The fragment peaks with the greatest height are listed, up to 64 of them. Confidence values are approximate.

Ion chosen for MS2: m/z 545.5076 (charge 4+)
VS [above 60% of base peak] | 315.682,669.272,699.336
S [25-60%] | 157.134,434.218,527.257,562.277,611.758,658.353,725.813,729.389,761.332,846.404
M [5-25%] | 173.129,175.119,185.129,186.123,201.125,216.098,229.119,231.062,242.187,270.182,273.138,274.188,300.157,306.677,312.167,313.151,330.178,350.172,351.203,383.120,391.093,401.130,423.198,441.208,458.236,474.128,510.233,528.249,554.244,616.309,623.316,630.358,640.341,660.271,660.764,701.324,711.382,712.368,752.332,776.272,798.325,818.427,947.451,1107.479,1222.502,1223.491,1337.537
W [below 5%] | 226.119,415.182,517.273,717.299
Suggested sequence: SGK[Carbamidomethyl]QSIAIDDC[Carbamidomethyl]TFHQC[Carbamidomethyl]VR [40%]; else [Carbamidomethyl]-SGKQSIAIDDC[Carbamidomethyl]TFHQC[Carbamidomethyl]VR [30%]; else other [30%]
Observed mass: 2178.001 Da
Labelled peaks (best match): 157.134 is IA-CO internal; 173.129 is SI-CO internal; 175.119 is y1; 185.129 is IA internal; 201.125 is SI internal; 216.098 is QS internal; 229.119 is ID internal; 231.062 is DD internal; 273.138 is b5++; 274.188 is y2; 300.157 is AID internal; 312.167 is b3-H2O; 313.151 is b3-NH3; 330.178 is b3; 350.172 is y5++; 391.093 is DDC[Carbamidomethyl] internal; 415.182 is AIDD internal; 434.218 is y3; 441.208 is b4-NH3; 458.236 is b4; 527.257 is b5-H2O; 554.244 is y8++; 562.277 is y4; 611.758 is y9++; 630.358 is a6; 640.341 is b6-H2O; 658.353 is b6; 660.271 is y10-H2O++; 660.764 is y10-NH3++; 669.272 is y10++; 699.336 is y5; 711.382 is b7-H2O; 712.368 is b7-NH3; 717.299 is y11-NH3++; 725.813 is y11++; 729.389 is b7; 752.332 is y12-H2O++; 761.332 is y12++; 846.404 is y6; 947.451 is y7; 1107.479 is y8; 1222.502 is y9; 1337.537 is y10

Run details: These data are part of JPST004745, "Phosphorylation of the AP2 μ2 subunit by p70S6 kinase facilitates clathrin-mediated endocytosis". The sample was obtained from Rattus rattus. The study asks whether p70S6 kinase phosphorylates the μ2 subunit (Ap2m1) of the endocytic adaptor complex AP2. Recorded for this sample: treatment: p70S6 kinase inhibitor. Digestion was done with trypsin. Instrument and fragmentation method: LTQ Orbitrap Elite, HCD.